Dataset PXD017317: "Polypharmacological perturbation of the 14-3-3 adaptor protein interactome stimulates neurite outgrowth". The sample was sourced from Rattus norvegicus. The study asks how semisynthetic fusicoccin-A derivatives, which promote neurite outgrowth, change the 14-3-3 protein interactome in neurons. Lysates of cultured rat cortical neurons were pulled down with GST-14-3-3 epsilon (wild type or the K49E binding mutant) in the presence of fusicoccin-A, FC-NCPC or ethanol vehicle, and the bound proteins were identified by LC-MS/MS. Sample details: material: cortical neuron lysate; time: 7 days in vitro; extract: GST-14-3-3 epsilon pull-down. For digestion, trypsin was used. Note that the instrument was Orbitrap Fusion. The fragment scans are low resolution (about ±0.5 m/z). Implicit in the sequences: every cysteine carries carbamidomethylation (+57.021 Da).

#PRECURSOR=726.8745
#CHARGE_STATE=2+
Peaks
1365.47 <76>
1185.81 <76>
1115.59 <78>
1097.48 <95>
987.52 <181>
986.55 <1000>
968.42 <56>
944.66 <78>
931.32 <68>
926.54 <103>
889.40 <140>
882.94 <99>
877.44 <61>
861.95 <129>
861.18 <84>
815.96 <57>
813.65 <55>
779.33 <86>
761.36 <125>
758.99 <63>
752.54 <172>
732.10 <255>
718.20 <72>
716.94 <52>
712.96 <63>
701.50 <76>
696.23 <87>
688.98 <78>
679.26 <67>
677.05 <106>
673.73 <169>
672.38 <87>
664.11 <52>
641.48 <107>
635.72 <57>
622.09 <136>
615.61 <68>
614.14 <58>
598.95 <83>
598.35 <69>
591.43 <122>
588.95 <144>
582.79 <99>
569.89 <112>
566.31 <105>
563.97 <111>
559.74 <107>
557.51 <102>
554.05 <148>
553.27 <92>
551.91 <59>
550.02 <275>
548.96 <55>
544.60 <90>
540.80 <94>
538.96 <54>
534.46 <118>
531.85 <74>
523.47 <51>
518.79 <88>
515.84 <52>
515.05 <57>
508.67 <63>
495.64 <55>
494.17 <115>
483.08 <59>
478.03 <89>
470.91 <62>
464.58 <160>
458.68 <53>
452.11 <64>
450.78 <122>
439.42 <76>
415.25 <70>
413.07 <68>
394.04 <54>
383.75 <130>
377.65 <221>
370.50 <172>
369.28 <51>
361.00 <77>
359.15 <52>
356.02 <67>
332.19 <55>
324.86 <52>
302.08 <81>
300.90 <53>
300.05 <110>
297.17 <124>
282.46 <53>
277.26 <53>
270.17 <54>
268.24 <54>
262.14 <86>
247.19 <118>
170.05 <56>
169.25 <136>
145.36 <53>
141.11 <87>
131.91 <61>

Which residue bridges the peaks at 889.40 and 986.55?
The gap is 97.15, which matches proline (P), residue mass 97.05.

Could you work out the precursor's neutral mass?
Subtract 1.00728 from the m/z and multiply the result by 2: 1451.734 Da.

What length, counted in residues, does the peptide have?
14 amino acid residues.

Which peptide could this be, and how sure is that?
1. VAPAQPSEEGPSRK (confidence 98%)

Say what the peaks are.
y8: 889.40
y9: 986.55
b3: 268.24
y9-H2O: 968.42
y10-NH3: 1097.48
a5: 439.42
y9 isotope: 987.52